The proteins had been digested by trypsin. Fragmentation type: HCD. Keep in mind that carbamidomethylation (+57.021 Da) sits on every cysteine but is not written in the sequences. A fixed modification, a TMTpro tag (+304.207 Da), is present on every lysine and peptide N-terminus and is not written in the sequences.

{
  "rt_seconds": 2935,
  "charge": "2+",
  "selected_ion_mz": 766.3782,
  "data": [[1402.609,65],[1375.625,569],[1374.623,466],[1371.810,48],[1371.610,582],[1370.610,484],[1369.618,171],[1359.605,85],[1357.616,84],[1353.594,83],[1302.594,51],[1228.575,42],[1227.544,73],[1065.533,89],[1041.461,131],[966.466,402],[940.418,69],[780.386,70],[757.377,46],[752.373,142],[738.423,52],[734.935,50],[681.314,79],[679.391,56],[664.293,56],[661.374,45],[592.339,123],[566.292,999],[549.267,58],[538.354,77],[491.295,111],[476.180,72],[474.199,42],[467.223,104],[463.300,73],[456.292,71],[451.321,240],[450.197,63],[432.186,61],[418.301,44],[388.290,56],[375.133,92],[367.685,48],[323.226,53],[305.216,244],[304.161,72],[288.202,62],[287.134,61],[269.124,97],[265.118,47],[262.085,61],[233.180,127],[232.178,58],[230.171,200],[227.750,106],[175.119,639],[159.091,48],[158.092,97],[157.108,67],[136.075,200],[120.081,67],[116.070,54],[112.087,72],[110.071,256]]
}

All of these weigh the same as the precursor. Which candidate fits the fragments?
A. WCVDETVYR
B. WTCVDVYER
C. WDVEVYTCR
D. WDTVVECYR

B: WTCVDVYER. Matched fragment ions of the b and y series: 4 for A, 13 for B, 4 for C and 4 for D.

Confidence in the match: 99%
Peaks accounted for:
112.087 R-NH3 immonium
136.075 Y immonium
157.108 y_1-H2O
158.092 y_1-NH3
159.091 W immonium
175.119 y_1
262.085 int. TC
287.134 y_2-NH3
304.161 y_2
305.216 intact tag
375.133 int. CVD
450.197 y_3-NH3
463.300 a_1
467.223 y_3
474.199 int. CVDV
476.180 int. TCVD
491.295 b_1
549.267 y_4-NH3
566.292 y_4
592.339 b_2
664.293 y_5-NH3
681.314 y_5
752.373 b_3
757.377 precursor-H2O^2+
780.386 y_6
940.418 y_7
966.466 b_5
1041.461 y_8
1065.533 b_6